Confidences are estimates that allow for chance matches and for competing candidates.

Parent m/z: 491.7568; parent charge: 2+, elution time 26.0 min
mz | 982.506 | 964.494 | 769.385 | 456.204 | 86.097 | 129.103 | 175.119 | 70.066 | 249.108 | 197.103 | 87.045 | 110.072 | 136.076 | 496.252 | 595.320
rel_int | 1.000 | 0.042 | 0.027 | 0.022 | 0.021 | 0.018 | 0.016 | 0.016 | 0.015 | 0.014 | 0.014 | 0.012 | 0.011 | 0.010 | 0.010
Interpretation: GRSSVFSSR (0.90)
Mods: none; Formula: C40H67N15O14; Precursor mass error: -0.1 ppm; Explained intensity: 86%; From protein: Adhesion G-protein coupled receptor G5 (ADGRG5, Q8IZF4); Position in protein: 39-47; Organism: Homo sapiens
Peak assignments: precursor at 982.51; y7 at 769.39; y1 at 175.12; b2-NH3 at 197.10; y4 at 496.25; y5 at 595.32

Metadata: The origin of the sample is Homo sapiens. The spectra come from peptides that were not subjected to protease digestion. Instrument: orbitrap.